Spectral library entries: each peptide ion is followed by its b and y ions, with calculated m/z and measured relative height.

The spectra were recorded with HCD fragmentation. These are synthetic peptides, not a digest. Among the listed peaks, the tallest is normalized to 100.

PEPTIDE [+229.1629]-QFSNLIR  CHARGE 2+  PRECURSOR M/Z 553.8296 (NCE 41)
175.119 [80] "y1"
288.203 [8] "y2"
358.229 [35] "b1"
401.287 [5] "y3"
505.297 [21] "b2"
515.330 [5] "y4"
592.329 [22] "b3"
602.362 [9] "y5"
706.372 [100] "b4"
749.430 [19] "y6"
819.456 [28] "b5"

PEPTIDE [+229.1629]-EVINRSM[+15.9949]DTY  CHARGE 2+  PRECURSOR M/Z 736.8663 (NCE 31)
182.081 [8] "y1"
283.129 [11] "y2"
359.213 [33] "b1"
421.258 [12] "b5(2+)"
458.281 [22] "b2"
464.774 [8] "b6(2+)"
538.292 [5] "b7(2+)"
571.365 [22] "b3"
595.805 [100] "b8(2+)"
646.329 [22] "b9(2+)"
685.408 [17] "b4"
902.367 [5] "y7"
1015.451 [9] "y8"
1114.520 [12] "y9"

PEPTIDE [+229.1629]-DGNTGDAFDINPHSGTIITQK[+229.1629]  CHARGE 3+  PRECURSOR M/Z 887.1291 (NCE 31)
345.197 [10] "b1"
376.276 [21] "y1"
504.334 [16] "y2"
516.262 [8] "b3"
605.382 [43] "y3"
607.359 [32] "y9(2+)"
617.309 [7] "b4"
655.885 [100] "y10(2+)"
674.331 [3] "b5"
712.907 [11] "y11(2+)"
718.466 [45] "y4"
769.449 [22] "y12(2+)"
789.358 [44] "b6"
792.368 [29] "b13(2+)"
831.550 [21] "y5"
835.884 [32] "b14(2+)"
860.395 [26] "b7"
864.395 [8] "b15(2+)"
914.919 [16] "b16(2+)"
932.598 [12] "y6"
936.015 [11] "y15(2+)"
971.461 [13] "b17(2+)"
989.619 [55] "y7"
1007.463 [15] "b8"
1028.003 [8] "b18(2+)"
1076.651 [73] "y8"
1122.490 [85] "b9"
1142.556 [3] "b20(2+)"
1158.095 [3] "y20(2+)"
1213.710 [19] "y9"
1235.574 [27] "b10"
1310.763 [25] "y10"
1349.617 [73] "b11"
1424.806 [3] "y11"

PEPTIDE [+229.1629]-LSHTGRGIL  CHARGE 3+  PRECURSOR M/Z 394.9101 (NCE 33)
132.102 [20] "y1"
245.186 [1] "y2"
284.176 [20] "b3(2+)"
334.700 [6] "b4(2+)"
343.254 [38] "b1"
377.222 [5] "y7(2+)"
420.738 [2] "y8(2+)"
430.286 [100] "b2"
441.261 [8] "b6(2+)"
458.309 [3] "y4"
469.772 [19] "b7(2+)"
515.330 [48] "y5"
526.314 [8] "b8(2+)"
567.345 [9] "b3"
616.378 [85] "y6"
753.437 [2] "y7"
840.469 [2] "y8"